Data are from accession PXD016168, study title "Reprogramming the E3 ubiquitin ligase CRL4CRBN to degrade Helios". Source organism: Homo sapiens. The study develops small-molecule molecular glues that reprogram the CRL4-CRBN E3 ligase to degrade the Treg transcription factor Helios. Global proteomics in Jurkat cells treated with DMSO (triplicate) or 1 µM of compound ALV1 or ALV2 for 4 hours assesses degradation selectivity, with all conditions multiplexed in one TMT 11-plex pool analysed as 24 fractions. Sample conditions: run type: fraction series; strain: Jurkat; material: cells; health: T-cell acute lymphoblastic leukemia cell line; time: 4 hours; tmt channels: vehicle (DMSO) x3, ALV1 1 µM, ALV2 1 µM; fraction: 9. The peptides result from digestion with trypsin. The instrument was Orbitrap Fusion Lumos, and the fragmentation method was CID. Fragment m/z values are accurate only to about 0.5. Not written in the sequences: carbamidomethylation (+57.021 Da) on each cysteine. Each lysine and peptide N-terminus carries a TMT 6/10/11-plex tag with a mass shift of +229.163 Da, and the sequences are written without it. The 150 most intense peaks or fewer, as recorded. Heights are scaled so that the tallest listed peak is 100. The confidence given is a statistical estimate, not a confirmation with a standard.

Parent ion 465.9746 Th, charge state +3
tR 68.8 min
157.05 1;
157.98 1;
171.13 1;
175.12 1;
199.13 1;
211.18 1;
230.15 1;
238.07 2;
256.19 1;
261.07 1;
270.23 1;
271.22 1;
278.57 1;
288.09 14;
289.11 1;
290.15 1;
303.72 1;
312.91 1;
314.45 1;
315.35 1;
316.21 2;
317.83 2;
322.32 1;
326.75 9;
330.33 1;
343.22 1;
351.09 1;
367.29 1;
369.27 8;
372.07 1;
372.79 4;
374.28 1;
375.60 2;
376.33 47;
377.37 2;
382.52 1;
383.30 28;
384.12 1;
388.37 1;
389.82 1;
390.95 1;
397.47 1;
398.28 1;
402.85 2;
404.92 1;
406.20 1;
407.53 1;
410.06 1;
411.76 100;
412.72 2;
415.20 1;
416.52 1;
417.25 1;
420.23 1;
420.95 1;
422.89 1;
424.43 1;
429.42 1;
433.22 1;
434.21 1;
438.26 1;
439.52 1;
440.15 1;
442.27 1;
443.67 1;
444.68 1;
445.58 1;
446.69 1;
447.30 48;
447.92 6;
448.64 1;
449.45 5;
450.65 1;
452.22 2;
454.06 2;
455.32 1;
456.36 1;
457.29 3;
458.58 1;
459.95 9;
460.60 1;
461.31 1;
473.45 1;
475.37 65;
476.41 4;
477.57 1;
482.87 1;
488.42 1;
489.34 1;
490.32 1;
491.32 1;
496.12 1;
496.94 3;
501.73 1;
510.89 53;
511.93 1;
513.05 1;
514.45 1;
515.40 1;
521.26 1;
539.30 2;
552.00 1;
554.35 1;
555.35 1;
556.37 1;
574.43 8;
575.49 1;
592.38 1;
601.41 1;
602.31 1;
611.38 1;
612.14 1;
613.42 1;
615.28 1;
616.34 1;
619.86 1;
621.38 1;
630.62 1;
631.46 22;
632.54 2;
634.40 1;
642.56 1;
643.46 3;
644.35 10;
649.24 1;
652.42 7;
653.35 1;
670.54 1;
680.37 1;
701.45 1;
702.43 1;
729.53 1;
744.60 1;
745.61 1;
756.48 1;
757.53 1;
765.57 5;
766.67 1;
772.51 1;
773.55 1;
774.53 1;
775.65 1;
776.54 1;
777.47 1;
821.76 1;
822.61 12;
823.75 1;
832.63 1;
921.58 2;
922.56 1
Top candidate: HATLLGVVK - 0.99
Molecular formula: C59[13C]8H116N14[15N]2O15
Calculated monoisotopic mass: 1394.9015 Da
Cleavages seen: 5 of 8
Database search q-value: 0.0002
From protein: Probable E3 ubiquitin-protein ligase HERC1 (HERC1, Q15751)
Location: 2331-2339
Observed mass: 1394.902 Da
Residues the ladder does not order: H1-L4
Annotated peaks: [(288.09, "y3++"), (317.83, "b4-H2O++"), (326.75, "b4++"), (372.79, "y5++"), (376.33, "y1"), (377.37, "y1 iso1"), (383.30, "b5++"), (411.76, "b6++"), (452.22, "b7-H2O++"), (457.29, "y2-H2O"), (459.95, "parent-H2O+++"), (475.37, "y2"), (476.41, "y2 iso1"), (510.89, "b8++"), (574.43, "y3"), (575.49, "y3 iso1"), (631.46, "y4"), (632.54, "y4 iso1"), (652.42, "b4"), (653.35, "b4 iso1"), (765.57, "b5"), (766.67, "b5 iso1"), (822.61, "b6"), (823.75, "b6 iso1")]